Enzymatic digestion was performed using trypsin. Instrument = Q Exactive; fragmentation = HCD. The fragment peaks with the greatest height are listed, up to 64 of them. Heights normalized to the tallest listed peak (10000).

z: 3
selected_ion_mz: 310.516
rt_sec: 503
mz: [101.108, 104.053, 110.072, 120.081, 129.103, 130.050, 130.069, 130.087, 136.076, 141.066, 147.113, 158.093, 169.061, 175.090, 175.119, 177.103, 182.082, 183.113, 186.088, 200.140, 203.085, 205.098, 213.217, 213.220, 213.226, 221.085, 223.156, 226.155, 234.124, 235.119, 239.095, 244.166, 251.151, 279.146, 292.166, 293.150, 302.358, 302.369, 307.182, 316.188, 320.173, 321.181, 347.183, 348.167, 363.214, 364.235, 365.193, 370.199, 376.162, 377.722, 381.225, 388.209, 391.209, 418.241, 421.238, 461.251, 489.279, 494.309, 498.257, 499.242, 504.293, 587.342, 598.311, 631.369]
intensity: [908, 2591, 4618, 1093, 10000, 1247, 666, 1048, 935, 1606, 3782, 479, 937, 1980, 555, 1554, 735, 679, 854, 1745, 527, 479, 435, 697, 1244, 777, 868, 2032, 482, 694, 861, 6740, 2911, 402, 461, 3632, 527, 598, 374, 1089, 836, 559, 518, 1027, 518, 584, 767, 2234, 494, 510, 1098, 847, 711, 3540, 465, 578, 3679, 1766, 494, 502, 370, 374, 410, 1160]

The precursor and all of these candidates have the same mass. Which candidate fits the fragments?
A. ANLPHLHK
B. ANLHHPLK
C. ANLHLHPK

Choice C (ANLHLHPK). A count of matched b and y ions gives 4 for A, 5 for B and 7 for C.

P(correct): 99%
Interpreted peaks:
147.113	y1
244.166	y2
381.225	y3
494.309	y4
631.369	y5
316.188	y5++
186.088	b2
129.103	y1-H2O
130.087	y1-NH3
226.155	y2-H2O
363.214	y3-H2O
421.238	y7-NH3++
169.061	b2-NH3
158.093	a2
364.235	internal-LHL
365.193	internal-NLH
388.209	internal-HLH
101.108	imm. K
110.072	imm. H